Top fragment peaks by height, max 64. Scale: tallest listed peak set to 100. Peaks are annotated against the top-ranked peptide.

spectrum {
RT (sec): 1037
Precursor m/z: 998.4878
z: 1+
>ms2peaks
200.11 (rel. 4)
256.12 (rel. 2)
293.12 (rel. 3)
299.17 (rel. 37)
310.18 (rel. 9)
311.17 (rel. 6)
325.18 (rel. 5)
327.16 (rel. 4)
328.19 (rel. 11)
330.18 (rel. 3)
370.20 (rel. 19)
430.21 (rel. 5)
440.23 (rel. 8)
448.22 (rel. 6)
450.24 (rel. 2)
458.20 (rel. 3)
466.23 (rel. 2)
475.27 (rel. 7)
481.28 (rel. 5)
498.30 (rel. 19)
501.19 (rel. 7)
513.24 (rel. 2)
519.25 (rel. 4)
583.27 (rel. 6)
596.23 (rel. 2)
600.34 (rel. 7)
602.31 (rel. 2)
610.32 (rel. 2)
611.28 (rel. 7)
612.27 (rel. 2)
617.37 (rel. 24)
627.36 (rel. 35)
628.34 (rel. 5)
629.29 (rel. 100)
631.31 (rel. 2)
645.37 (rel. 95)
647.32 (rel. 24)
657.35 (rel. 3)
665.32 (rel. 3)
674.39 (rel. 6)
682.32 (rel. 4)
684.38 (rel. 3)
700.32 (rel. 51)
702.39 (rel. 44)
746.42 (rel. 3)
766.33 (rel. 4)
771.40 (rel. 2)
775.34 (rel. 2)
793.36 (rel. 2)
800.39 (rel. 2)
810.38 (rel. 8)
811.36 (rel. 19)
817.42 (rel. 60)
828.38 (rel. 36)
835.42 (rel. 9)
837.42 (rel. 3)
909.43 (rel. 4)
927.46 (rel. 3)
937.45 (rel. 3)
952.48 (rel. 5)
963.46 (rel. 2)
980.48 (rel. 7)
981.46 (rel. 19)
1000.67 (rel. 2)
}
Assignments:
y(4)+ 501.19
y(5)+ 629.29
y(6)+ 700.32
y(7)+ 828.38
y(8)+ 927.46
b(3)+ 299.17
b(4)+ 370.20
b(5)+ 498.30
b(6)+ 645.37
b(7)+ 702.39
b(8)+ 817.42
y(5)-H2O+ 611.28
y(5)-NH3+ 612.27
y(6)-H2O+ 682.32
y(7)-H2O+ 810.38
y(7)-NH3+ 811.36
y(8)-H2O+ 909.43
b(5)-NH3+ 481.28
b(6)-H2O+ 627.36
b(6)-NH3+ 628.34
b(7)-H2O+ 684.38
b(8)-NH3+ 800.39
a(6)+ 617.37
a(7)+ 674.39
precursor-H2O+ 980.48
precursor-NH3+ 981.46
internal-QAK 328.19
internal-KFGD 448.22
internal-QAKF 475.27
Candidate sequences:
1) AVQAKFGDY - 0.99
Modifications: none | Formula: C46H67N11O14 | Precursor error: -6.4 ppm | Intensity explained: 81% | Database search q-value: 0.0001 | Protein: Ezrin (EZR, P15311) | Organism: Homo sapiens | Neutral mass: 997.481 Da | Residues whose order the peaks leave open: none

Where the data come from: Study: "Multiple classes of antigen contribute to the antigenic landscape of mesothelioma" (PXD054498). organism=Homo sapiens. Sample conditions: material: pleural effusion cells; clinical group: epithelioid malignant pleural mesothelioma; extract: HLA class I peptides (W6/32 immunoprecipitation). Protease digestion: not performed. Data acquired on Bruker Daltonics timsTOF series.